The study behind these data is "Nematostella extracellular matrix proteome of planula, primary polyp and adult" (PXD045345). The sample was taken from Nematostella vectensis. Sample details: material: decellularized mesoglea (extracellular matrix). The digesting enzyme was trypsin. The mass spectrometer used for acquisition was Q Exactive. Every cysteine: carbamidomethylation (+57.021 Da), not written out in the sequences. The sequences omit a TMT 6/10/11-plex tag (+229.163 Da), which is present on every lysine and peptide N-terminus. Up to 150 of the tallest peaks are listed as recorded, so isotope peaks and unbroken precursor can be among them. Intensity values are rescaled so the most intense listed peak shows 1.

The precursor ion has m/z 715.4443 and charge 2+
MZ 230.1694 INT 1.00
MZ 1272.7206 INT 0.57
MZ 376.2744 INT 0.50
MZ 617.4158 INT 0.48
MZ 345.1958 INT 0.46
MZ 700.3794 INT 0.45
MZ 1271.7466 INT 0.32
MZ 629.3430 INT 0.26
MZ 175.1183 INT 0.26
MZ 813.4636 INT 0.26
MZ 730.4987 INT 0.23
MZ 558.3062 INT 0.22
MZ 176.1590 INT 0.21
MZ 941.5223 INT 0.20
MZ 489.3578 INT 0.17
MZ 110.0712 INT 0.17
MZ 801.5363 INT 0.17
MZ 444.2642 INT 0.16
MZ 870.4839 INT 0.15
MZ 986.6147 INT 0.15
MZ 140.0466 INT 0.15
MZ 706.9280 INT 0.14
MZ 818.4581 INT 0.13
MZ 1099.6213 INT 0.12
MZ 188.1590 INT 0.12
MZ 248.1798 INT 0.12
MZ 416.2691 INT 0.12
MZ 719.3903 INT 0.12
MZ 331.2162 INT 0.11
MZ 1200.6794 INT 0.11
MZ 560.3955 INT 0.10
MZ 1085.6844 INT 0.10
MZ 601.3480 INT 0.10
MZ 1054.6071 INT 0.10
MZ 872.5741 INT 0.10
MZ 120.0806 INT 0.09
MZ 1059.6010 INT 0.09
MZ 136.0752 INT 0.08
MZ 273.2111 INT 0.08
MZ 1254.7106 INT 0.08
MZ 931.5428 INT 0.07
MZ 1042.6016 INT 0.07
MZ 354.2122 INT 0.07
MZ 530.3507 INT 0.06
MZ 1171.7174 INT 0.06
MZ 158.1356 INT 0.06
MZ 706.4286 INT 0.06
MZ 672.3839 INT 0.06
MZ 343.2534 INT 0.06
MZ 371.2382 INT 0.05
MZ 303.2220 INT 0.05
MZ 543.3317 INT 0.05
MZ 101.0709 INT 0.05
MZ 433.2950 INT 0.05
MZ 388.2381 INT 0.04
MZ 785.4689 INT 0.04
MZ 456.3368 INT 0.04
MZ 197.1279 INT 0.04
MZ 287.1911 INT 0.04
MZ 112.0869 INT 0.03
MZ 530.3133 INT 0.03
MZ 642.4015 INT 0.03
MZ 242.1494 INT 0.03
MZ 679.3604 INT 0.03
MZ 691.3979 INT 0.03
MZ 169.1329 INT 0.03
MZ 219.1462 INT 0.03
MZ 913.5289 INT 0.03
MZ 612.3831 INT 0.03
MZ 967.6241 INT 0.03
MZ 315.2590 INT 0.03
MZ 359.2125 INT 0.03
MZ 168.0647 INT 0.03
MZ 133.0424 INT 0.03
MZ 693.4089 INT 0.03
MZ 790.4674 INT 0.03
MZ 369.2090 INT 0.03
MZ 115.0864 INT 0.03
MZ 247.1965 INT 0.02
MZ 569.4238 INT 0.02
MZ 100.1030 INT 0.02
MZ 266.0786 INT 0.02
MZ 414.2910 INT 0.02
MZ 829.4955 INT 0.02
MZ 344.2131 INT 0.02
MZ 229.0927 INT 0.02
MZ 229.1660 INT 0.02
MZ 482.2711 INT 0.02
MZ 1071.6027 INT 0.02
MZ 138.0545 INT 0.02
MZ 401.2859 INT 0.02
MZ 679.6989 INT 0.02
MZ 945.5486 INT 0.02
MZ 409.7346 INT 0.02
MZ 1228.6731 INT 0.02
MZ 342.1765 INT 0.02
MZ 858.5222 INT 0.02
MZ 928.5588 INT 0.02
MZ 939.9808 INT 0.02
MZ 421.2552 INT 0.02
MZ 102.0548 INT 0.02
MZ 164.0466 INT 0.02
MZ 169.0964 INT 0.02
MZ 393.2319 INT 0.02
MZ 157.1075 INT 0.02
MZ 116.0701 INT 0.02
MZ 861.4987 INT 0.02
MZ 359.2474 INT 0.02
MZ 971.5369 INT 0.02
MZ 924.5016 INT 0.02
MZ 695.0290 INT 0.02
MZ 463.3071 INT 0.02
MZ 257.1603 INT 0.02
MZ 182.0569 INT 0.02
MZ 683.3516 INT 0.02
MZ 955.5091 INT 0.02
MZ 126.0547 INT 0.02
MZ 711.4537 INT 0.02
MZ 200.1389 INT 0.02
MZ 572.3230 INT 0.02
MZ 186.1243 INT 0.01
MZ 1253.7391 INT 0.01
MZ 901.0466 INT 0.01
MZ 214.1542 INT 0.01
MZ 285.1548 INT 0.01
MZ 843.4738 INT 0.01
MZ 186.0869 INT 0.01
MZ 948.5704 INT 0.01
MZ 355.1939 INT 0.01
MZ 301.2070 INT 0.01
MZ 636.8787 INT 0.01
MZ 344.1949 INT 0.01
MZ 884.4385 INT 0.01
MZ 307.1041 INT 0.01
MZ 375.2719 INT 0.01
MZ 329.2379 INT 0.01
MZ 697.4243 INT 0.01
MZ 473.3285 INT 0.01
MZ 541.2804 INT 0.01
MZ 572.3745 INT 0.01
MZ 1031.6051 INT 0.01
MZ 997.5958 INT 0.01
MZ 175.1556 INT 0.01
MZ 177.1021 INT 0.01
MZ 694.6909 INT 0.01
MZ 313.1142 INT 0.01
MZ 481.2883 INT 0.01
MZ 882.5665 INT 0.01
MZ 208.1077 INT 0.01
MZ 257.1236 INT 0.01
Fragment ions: 186.0869 is internal NA | 230.1694 is intact tag | 242.1494 is internal AIG | 257.1236 is internal NAA | 285.1548 is internal VNA | 345.1958 is b1 | 359.2474 is y1-17 | 376.2744 is y1 | 416.2691 is a2 | 444.2642 is b2 | 489.3578 is y2 | 530.3133 is a3 | 541.2804 is b3-17 | 558.3062 is b3 | 560.3955 is y3 | 601.3480 is a4 | 617.4158 is y4 | 629.3430 is b4 | 672.3839 is a5 | 683.3516 is b5-17 | 700.3794 is b5 | 706.4286 is prec-18^2 | 706.9280 is prec-17^2 | 730.4987 is y5 | 785.4689 is a6 | 801.5363 is y6 | 813.4636 is b6 | 870.4839 is b7 | 872.5741 is y7 | 913.5289 is a8 | 924.5016 is b8-17 | 941.5223 is b8 | 986.6147 is y8 | 1054.6071 is b9 | 1085.6844 is y9
Peptide call: DVNAAIGAIK
Confidence: near certain
Monoisotopic mass: 1428.8706 Da; Share of listed intensity explained: 52%; Cleavages seen: 9 of 9; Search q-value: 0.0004; Taxon: Nematostella vectensis; Precursor neutral mass: 1428.874 Da; Residues whose order the peaks leave open: none